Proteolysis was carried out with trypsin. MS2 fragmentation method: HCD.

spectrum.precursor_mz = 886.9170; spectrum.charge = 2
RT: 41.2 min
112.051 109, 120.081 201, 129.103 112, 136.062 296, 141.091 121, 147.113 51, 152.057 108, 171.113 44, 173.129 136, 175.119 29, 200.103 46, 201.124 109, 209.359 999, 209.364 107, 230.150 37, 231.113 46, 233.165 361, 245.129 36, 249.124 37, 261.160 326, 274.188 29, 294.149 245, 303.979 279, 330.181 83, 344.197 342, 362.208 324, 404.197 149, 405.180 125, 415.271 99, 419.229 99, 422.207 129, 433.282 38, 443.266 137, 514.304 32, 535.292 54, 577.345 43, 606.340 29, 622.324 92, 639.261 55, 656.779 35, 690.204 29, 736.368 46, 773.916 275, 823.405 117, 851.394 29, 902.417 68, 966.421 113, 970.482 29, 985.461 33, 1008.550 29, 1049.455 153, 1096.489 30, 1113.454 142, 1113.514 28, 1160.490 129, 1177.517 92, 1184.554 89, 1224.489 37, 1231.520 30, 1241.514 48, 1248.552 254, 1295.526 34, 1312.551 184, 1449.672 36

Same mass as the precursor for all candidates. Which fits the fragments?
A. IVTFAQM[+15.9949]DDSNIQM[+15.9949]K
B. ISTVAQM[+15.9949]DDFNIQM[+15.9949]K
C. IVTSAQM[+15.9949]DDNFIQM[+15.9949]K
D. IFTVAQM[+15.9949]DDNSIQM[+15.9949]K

Candidate D. Looking at matched b and y ions, we get 11 for A, 5 for B, 4 for C and 14 for D.

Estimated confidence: confident, 99%
Fragment annotation:
147.11 y1
294.15 y2
422.21 y3
535.29 y4
622.32 y5
736.37 y6
851.39 y7
966.42 y8
1113.45 y9
1241.51 y10
1312.55 y11
656.78 y11++
261.16 b2
362.21 b3
129.10 y1-H2O
230.15 y2-CH4SO
404.20 y3-H2O
405.18 y3-NH3
902.42 y8-CH4SO
1049.46 y9-CH4SO
1177.52 y10-CH4SO
1224.49 y10-NH3
1248.55 y11-CH4SO
1295.53 y11-NH3
344.20 b3-H2O
443.27 b4-H2O
514.30 b5-H2O
233.17 a2
419.23 internal FTVA
120.08 imm(F)